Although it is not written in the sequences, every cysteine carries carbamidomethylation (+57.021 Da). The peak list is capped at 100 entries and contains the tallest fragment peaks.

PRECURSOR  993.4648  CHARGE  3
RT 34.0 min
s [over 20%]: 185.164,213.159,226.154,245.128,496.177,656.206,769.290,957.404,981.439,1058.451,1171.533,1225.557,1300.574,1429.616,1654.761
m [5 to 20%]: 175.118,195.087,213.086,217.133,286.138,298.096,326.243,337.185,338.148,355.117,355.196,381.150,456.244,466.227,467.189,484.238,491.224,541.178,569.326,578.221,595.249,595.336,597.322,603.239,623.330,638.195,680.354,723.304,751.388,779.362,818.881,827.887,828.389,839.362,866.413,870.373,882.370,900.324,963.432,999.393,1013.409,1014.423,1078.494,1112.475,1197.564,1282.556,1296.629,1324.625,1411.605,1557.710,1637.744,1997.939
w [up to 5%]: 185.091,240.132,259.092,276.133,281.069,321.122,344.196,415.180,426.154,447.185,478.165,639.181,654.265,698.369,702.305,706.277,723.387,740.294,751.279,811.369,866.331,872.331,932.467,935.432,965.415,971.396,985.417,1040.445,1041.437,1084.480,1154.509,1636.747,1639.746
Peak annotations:
m/z 175.12: y1
m/z 338.15: y2
m/z 467.19: y3
m/z 595.25: y4
m/z 723.30: y5
m/z 870.37: y6
m/z 957.40: y7
m/z 1058.45: y8
m/z 1171.53: y9
m/z 1300.57: y10
m/z 1429.62: y11
m/z 1557.71: y12
m/z 779.36: y12++
m/z 1654.76: y13
m/z 827.89: y13++
m/z 1997.94: y16
m/z 213.16: b2
m/z 326.24: b3
m/z 623.33: b5
m/z 680.35: b6
m/z 751.39: b7
m/z 866.41: b8
m/z 981.44: b9
m/z 491.22: b9++
m/z 1078.49: b10
m/z 1225.56: b11
m/z 1324.63: b12
m/z 321.12: y2-NH3
m/z 578.22: y4-NH3
m/z 706.28: y5-NH3
m/z 1040.45: y8-H2O
m/z 1154.51: y9-NH3
m/z 1282.56: y10-H2O
m/z 1411.61: y11-H2O
m/z 1636.75: y13-H2O
m/z 1637.74: y13-NH3
m/z 818.88: y13-H2O++
m/z 963.43: b9-H2O
m/z 185.16: a2
m/z 595.34: a5
m/z 1197.56: a11
m/z 1296.63: a12
m/z 185.09: int(DP-CO)
m/z 195.09: int(HG)
m/z 213.09: int(DP)
m/z 217.13: int(PF-CO)
m/z 226.15: int(PK)
m/z 245.13: int(PF)
m/z 259.09: int(EE)
m/z 276.13: int(FQ)
m/z 298.10: int(CH)
m/z 337.19: int(PKE-H2O)
m/z 344.20: int(PFV)
m/z 355.12: int(CHG)
m/z 355.20: int(PKE)
m/z 381.15: int(HGAD)
m/z 426.15: int(CHGA)
m/z 484.24: int(PKEE)
m/z 597.32: int(PKEEI)
m/z 698.37: int(PKEEIT)
m/z 828.39: y13++ iso1
Call: VLICHGADDPFVPKEEITSFQQEM[Dioxidation]R (confidence 0.90)
PTMs: dioxidation on M24
Formula: C129H200N34O43S2
Calculated mass: 2977.3950 Da
Precursor error: -7.5 ppm
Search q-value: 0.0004
Source protein: Dienelactone hydrolase (Fjoh_4659, A5FAV7)
Precursor neutral mass: 2977.373 Da
Order not fixed by the main ion series: V1-L2, C4-H5

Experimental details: The sample analysed here came from Flavobacterium johnsoniae UW101. Sample conditions: strain: UW101; material: soluble fraction; extract: SDS-PAGE gel bands, trypsin digest. enzyme=trypsin. Instrument | Orbitrap Fusion Lumos.